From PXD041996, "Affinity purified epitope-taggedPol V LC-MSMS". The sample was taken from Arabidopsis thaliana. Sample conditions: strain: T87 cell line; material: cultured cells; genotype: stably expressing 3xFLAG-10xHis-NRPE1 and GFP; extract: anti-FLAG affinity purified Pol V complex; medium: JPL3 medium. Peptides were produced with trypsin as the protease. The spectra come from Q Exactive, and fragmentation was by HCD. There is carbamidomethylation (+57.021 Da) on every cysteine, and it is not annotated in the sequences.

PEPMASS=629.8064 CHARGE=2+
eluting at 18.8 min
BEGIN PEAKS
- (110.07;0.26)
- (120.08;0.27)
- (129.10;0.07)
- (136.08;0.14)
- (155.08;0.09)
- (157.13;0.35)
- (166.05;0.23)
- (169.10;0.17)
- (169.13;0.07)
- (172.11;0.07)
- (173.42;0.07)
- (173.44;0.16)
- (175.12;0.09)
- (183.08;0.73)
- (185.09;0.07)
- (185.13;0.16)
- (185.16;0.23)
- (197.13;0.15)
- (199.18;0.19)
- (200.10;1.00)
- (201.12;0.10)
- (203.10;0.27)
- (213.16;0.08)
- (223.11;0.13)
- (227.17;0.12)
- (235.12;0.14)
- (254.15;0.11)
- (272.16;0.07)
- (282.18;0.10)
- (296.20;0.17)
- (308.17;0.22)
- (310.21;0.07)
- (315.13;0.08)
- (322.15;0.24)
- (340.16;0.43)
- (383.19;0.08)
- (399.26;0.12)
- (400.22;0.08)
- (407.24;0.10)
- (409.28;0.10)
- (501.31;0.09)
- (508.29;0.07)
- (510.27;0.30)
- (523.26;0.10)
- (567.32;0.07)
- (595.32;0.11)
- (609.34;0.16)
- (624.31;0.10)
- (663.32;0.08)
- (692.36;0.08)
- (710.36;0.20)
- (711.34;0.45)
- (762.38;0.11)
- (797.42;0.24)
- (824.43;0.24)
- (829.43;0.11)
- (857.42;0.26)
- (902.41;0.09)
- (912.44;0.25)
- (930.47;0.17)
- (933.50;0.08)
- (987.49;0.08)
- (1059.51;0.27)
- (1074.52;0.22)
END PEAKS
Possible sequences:
1. AQFDSTVGIHPS: high
Modifications: none
Chemical formula: C55H83N15O19
Precursor error: -0.6 ppm
Explained intensity: 45%
Assignments: y2 (203.10), y3 (340.16), y5 (510.27), y6 (609.34), y8 (797.42), y9 (912.44), y10 (1059.51), b2 (200.10), y2-H2O (185.09), y3-H2O (322.15), b2-NH3 (183.08), a2 (172.11), int. TV (201.12), int. HP (235.12), int. GIH (308.17), int. VGIH (407.24), immonium H (110.07), immonium F (120.08)